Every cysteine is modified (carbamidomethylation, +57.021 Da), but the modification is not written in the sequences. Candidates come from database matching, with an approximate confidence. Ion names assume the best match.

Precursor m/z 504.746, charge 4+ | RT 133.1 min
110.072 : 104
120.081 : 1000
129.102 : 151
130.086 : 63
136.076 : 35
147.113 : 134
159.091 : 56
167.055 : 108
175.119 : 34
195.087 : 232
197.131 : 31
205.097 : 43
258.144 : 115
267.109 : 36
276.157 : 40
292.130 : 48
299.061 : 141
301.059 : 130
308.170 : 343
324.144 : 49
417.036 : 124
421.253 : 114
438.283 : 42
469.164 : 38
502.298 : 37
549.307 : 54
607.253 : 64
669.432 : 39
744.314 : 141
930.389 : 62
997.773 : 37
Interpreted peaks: 110.072 is H immonium, 120.081 is F immonium, 129.102 is y_1-18, 130.086 is y_1-17, 147.113 is y_1, 159.091 is W immonium, 195.087 is b_2, 205.097 is int. GF, 258.144 is y_2-18, 267.109 is int. HE, 276.157 is y_2, 292.130 is int. FSG, 308.170 is b_3, 324.144 is int. WH, 421.253 is b_4, 469.164 is int. HESD, 502.298 is int. ILQF, 549.307 is b_5, 607.253 is y_5, 744.314 is y_6, 930.389 is y_7
First choice: GHILQFSGFVWHESDEK, probability 99%
Modifications: none; Formula: C93H130N24O27; Calculated mass: 2014.9537 Da; Intensity explained: 80%; Bonds covered: 9 of 16; Precursor neutral mass: 2014.955 Da

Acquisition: Digested with trypsin. Acquired on Q Exactive.